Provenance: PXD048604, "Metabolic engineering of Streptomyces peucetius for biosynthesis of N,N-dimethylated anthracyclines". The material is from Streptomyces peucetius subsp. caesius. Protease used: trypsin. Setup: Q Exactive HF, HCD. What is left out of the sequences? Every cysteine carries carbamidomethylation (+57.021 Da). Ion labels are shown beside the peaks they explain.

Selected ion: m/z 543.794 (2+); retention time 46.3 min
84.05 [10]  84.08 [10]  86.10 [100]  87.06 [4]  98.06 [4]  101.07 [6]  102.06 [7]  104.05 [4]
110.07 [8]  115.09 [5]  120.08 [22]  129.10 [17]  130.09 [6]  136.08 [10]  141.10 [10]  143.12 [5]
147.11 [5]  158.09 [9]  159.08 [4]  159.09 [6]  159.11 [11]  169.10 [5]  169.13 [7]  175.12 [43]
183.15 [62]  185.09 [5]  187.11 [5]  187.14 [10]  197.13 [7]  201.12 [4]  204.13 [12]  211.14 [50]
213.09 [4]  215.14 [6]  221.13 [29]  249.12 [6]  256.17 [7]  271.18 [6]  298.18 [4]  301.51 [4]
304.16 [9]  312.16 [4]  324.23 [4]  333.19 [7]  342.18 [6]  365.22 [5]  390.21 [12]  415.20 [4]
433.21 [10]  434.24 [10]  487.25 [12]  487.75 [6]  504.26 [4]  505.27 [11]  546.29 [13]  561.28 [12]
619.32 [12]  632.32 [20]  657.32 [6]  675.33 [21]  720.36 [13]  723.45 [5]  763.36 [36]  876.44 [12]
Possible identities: none found
Neutral mass: 1085.573 Da